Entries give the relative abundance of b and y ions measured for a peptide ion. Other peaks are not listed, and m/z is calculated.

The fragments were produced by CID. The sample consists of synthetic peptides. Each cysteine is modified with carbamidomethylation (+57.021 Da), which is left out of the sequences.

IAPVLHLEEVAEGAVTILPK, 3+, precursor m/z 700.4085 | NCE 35
244.166	18	y2
286.194	1	y5 2+
316.200	1	b6 2+
357.250	20	y3
371.247	1	y7 2+
372.742	1	b7 2+
381.250	2	b4
399.758	1	y8 2+
437.263	1	b8 2+
464.279	1	y9 2+
470.334	14	y4
494.334	2	b5
499.798	5	y10 2+
501.785	1	b9 2+
549.332	2	y11 2+
551.319	17	b10 2+
571.381	28	y5
586.837	15	b11 2+
631.393	2	b6
651.359	53	b12 2+
670.450	29	y6
678.374	6	y13 2+
679.869	17	b13 2+
715.388	14	b14 2+
741.487	11	y7
744.477	1	b7
764.922	26	b15 2+
798.508	38	y8
803.446	1	y15 2+
815.446	30	b16 2+
871.988	12	b17 2+
873.519	3	b8
909.522	1	y17 2+
927.551	16	y9
928.530	100	b18 2+
958.049	26	y18 2+
977.056	4	b19 2+
993.567	2	y19 2+
998.588	5	y10
1002.562	4	b9
1097.656	1	y11
1101.630	6	b10
1172.667	3	b11
1226.699	1	y12
1429.769	1	b14

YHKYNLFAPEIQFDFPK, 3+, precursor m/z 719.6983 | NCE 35
215.116	1	b3 2+
244.166	3	y2
253.634	1	y4 2+
301.130	5	b2
327.168	1	y5 2+
391.198	7	y6 2+
391.234	7	y3
410.211	2	b6 2+
429.224	1	b3
483.745	10	b7 2+
506.261	6	y4
512.261	1	y8 2+
519.264	40	b8 2+
560.787	100	y9 2+
567.790	3	b9 2+
592.288	3	b4
596.306	17	y10 2+
632.311	9	b10 2+
653.329	11	y5
669.840	2	y11 2+
688.854	17	b11 2+
706.331	3	b5
726.382	1	y12 2+
752.883	11	b12 2+
781.388	11	y6
783.404	2	y13 2+
819.415	6	b6
826.417	5	b13 2+
883.930	12	b14 2+
894.472	10	y7
928.983	11	y15 2+
957.465	12	b15 2+
966.483	11	b7
997.512	1	y16 2+
1005.991	2	b16 2+
1023.515	4	y8
1037.520	38	b8
1120.567	46	y9
1134.573	1	b9
1191.604	8	y10
1263.616	1	b10
1338.673	1	y11
1376.700	1	b11
1451.757	1	y12

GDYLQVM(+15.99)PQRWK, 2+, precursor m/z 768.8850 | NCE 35
333.192	5	y2
336.119	9	b3
431.224	2	y6 2+
449.203	5	b4
480.758	1	y7 2+
489.293	9	y3
544.787	4	y8 2+
577.262	4	b5
601.329	8	y9 2+
602.793	3	b10 2+
617.352	2	y4
676.330	11	b6
682.861	100	y10 2+
695.832	3	b11 2+
714.405	61	y5
740.374	2	y11 2+
823.365	11	b7
861.440	29	y6
920.418	1	b8
960.508	21	y7
1048.477	3	b9
1088.567	11	y8
1201.651	1	y9
1204.578	11	b10
1390.657	5	b11

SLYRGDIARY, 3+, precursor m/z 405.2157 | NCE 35
182.081	1	y1
201.123	7	b2
205.113	1	y3 2+
260.648	1	b4 2+
261.655	1	y4 2+
289.158	1	b5 2+
319.169	1	y5 2+
338.182	1	y2
346.672	1	b6 2+
364.187	1	b3
409.219	1	y3
425.730	1	y7 2+
438.732	1	b8 2+
507.262	100	y8 2+
520.288	1	b4
522.303	1	y4
563.804	1	y9 2+
577.309	1	b5
637.330	1	y5
692.336	1	b6
694.352	1	y6
805.420	1	b7
850.453	1	y7

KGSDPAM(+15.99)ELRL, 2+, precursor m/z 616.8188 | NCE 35
186.124	1	b2
243.121	2	b5 2+
273.156	1	b3
288.203	5	y2
339.186	1	y5 2+
352.158	3	b7 2+
388.183	73	b4
401.287	25	y3
416.679	1	b8 2+
423.231	3	y7 2+
473.221	1	b9 2+
480.745	1	y8 2+
485.235	10	b5
524.261	1	y9 2+
530.330	3	y4
551.271	8	b10 2+
556.273	2	b6
677.365	2	y5
703.308	1	b7
748.402	2	y6
832.351	16	b8
845.455	100	y7
945.435	2	b9
960.482	2	y8
1047.514	3	y9
1101.536	1	b10
1104.535	18	y10

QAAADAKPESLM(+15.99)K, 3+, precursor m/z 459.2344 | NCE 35
147.113	1	y1
200.103	11	b2
247.636	1	y4 2+
271.140	1	b3
294.148	1	y2
312.157	1	y5 2+
328.672	2	b7 2+
342.177	1	b4
360.683	27	y6 2+
377.198	1	b8 2+
407.232	1	y3
424.731	14	y7 2+
441.719	1	b9 2+
460.250	33	y8 2+
494.264	4	y4
517.763	100	y9 2+
528.241	1	b6
553.282	37	y10 2+
588.800	31	y11 2+
615.295	2	b12 2+
623.307	1	y5
624.319	3	y12 2+
656.336	4	b7
720.360	59	y6
753.389	1	b8
848.455	1	y7
919.492	1	y8
1034.519	1	y9

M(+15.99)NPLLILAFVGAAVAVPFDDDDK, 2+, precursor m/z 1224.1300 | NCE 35
359.138	1	b3
377.167	1	y3
472.222	1	b4
492.194	2	y4
585.307	1	b5
596.280	1	y11 2+
607.221	2	y5
660.309	1	y13 2+
698.391	3	b6
754.289	1	y6
783.378	1	y15 2+
811.475	2	b7
818.896	2	y16 2+
851.342	100	y7
875.438	1	y17 2+
882.512	7	b8
931.980	2	y18 2+
950.410	30	y8
988.522	1	y19 2+
1021.447	26	y9
1029.580	10	b9
1045.064	1	y20 2+
1093.591	5	y21 2+
1120.516	16	y10
1128.649	17	b10
1150.612	2	y22 2+
1185.670	9	b11
1256.707	11	b12
1262.590	10	y12
1319.611	23	y13
1327.744	22	b13
1418.680	9	y14
1426.813	26	b14
1497.850	28	b15
1565.748	8	y15
1596.918	40	b16
1636.785	5	y16
1693.971	1	b17
1749.869	3	y17
1841.039	1	b18
1862.953	2	y18
1956.066	1	b19
1976.037	1	y19

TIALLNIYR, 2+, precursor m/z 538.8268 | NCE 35
175.119	2	y1
215.139	26	b2
283.158	1	y4 2+
286.176	19	b3
338.182	16	y2
396.242	1	y6 2+
399.260	15	b4
431.761	9	y7 2+
451.266	7	y3
488.303	1	y8 2+
512.344	11	b5
565.309	36	y4
626.387	3	b6
678.393	41	y5
739.471	6	b7
791.477	19	y6
862.515	100	y7
902.535	2	b8
975.599	1	y8

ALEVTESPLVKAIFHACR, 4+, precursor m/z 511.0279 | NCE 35
168.078	1	y2 2+
175.119	1	y1
185.128	8	b2
268.471	1	y6 3+
272.126	1	y4 2+
292.150	1	y7 3+
314.171	5	b3
335.150	1	y2
345.661	1	y5 2+
367.871	1	y9 3+
402.203	1	y6 2+
405.566	1	y10 3+
406.187	1	y3
413.239	4	b4
437.721	4	y7 2+
437.917	4	y11 3+
466.927	11	y12 3+
514.287	1	b5
543.246	1	y4
545.975	1	b15 3+
551.303	1	y9 2+
576.647	31	y15 3+
584.335	1	b11 2+
607.845	2	y10 2+
619.853	100	b12 2+
622.998	1	b17 3+
643.330	1	b6
656.371	2	y11 2+
657.356	2	y17 3+
676.395	1	b13 2+
690.314	1	y5
699.887	2	y12 2+
730.362	1	b7
764.409	1	y13 2+
803.398	1	y6
814.932	3	y14 2+
818.459	1	b15 2+
874.435	1	y7
940.499	1	b9
985.530	1	y17 2+
1039.567	1	b10
1167.662	1	b11

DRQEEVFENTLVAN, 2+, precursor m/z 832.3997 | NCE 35
272.135	1	b2
303.166	3	y3
400.194	1	b3
416.250	1	y4
517.233	2	b8 2+
517.298	2	y5
529.237	2	b4
574.254	1	b9 2+
624.778	8	b10 2+
631.341	4	y6
658.279	9	b5
681.320	34	b11 2+
730.854	100	b12 2+
757.348	44	b6
760.384	5	y7
766.373	63	b13 2+
774.886	10	y13 2+
904.416	11	b7
907.452	8	y8
1006.520	3	y9
1033.458	10	b8
1135.563	1	y10
1147.501	5	b9
1248.549	6	b10
1264.606	1	y11
1361.633	16	b11
1392.664	1	y12
1460.702	4	b12
1531.739	1	b13

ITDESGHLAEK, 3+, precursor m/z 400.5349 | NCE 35
147.113	2	y1
174.100	1	y3 2+
215.139	16	b2
230.642	1	y4 2+
276.155	1	y2
299.171	1	y5 2+
327.682	1	y6 2+
330.166	1	b3
347.193	3	y3
370.664	2	b7 2+
371.198	7	y7 2+
427.206	2	b8 2+
435.719	9	y8 2+
459.209	1	b4
460.277	3	y4
462.725	1	b9 2+
493.233	100	y9 2+
527.246	5	b10 2+
546.241	1	b5
597.336	1	y5
603.262	1	b6
654.357	1	y6
740.321	1	b7
741.389	3	y7
853.405	1	b8
870.432	1	y8
924.442	1	b9